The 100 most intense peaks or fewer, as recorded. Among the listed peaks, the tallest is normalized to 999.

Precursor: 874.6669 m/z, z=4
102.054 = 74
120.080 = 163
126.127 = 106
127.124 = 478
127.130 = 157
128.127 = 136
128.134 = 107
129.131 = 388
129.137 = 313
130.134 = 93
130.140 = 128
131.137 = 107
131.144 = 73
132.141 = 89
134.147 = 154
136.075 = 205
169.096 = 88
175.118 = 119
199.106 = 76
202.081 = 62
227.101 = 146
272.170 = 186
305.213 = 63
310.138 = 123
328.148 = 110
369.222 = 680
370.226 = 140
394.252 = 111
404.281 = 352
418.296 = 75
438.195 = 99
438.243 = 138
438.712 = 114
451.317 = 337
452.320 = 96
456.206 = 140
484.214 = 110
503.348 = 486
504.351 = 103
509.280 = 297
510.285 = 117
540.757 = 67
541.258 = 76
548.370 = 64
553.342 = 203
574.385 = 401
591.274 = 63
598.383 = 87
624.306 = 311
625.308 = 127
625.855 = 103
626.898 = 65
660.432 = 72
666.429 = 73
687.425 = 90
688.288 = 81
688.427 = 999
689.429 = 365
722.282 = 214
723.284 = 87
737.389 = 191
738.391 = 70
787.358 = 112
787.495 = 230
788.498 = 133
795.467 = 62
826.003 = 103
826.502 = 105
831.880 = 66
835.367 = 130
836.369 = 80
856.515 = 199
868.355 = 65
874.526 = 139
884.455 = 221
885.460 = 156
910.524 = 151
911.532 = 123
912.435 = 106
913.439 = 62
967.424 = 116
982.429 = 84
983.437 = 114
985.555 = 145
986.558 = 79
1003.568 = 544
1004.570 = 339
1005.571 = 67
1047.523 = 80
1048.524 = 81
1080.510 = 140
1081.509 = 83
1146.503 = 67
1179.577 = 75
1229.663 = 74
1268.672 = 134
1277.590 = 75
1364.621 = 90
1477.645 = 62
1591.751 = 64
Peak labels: E immonium (102.054) | F immonium (120.080) | reporter ion (126.127) | reporter ion (127.124) | reporter ion (127.130) | reporter ion (128.127) | reporter ion (128.134) | reporter ion (129.131) | reporter ion (129.137) | reporter ion (130.134) | reporter ion (130.140) | reporter ion (131.137) | reporter ion (131.144) | reporter ion (132.141) | reporter ion (134.147) | Y immonium (136.075) | y1 (175.118) | int. EP-28 (199.106) | int. NS (202.081) | int. EP (227.101) | y2 (272.170) | intact tag (305.213) | int. PET-18 (310.138) | int. PET (328.148) | y3 (369.222) | y3 isotope (370.226) | b1 (404.281) | y4-98 (438.243) | int. PETQ (456.206) | b2 (503.348) | b2 isotope (504.351) | y5-98 (509.280) | y5-98 isotope (510.285) | b3 (574.385) | y6-98 (624.306) | y6-98 isotope (625.308) | a4 (660.432) | b4 (688.427) | b4 isotope (689.429) | y6 (722.282) | y6 isotope (723.284) | y7-98 (737.389) | y7-98 isotope (738.391) | b5 (787.495) | b5 isotope (788.498) | y7 (835.367) | y7 isotope (836.369) | b6-18 (856.515) | y8-98 (884.455) | y8-98 isotope (885.460) | y8 (982.429) | b7-18 (985.555) | b7-18 isotope (986.558) | b7 (1003.568) | b7 isotope (1004.570) | b7 2nd isotope (1005.571) | y9-98 (1047.523) | y9-98 isotope (1048.524) | b9 (1229.663)
Leading candidate: [TMTpro]-VVANVSEPETQYSVLNSNDYFIDAS[Phospho]PPR
Probability correct: 99%
Elemental formula: C145[13C]7H233N36[15N]2O54P
Theoretical neutral mass: 3494.6568 Da
Error: -5.2 ppm
Share of listed intensity explained: 74%
Cleavages seen: 13 of 27
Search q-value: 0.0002
Measured neutral mass: 3494.638 Da
Order not fixed by the main ion series: S6-E7, P8-E9, T10-Y20, D23-S25

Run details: The sample: fraction: 7. Protease: trypsin. The fragments were produced by HCD.